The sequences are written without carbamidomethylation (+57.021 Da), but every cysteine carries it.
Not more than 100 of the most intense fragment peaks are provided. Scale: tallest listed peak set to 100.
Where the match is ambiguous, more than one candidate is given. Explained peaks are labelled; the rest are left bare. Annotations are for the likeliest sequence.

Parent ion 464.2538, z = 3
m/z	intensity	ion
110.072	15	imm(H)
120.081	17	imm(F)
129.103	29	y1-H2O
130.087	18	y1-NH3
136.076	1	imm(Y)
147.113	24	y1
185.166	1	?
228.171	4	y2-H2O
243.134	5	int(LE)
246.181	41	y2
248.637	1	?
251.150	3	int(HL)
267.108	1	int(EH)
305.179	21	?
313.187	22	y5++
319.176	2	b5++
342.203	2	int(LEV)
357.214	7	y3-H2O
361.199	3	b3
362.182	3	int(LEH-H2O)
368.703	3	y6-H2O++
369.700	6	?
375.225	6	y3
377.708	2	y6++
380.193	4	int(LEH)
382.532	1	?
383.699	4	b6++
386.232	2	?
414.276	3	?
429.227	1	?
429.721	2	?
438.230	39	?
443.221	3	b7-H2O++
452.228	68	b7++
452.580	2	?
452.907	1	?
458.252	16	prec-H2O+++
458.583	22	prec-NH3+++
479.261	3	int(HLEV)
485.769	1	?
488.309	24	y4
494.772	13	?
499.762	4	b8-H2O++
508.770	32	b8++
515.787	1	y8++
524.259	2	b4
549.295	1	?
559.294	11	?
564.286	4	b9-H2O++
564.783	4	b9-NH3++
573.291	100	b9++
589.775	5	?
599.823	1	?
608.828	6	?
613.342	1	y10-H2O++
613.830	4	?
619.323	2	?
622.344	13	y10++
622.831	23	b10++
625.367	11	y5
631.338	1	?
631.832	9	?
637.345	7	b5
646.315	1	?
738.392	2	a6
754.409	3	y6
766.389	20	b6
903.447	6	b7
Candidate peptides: {"FGRYLEHLEVK": "very strong, 99%"}
Formula: C65H99N17O17 | Calculated mass: 1389.7405 Da | Error: -0.7 ppm | Intensity explained: 81% | Bonds covered: 9 of 10 | Residues the ladder does not order: G2-R3

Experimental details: Experimental condition: run type: standard. Note that fragmentation was by HCD. The peptides are synthetic standards.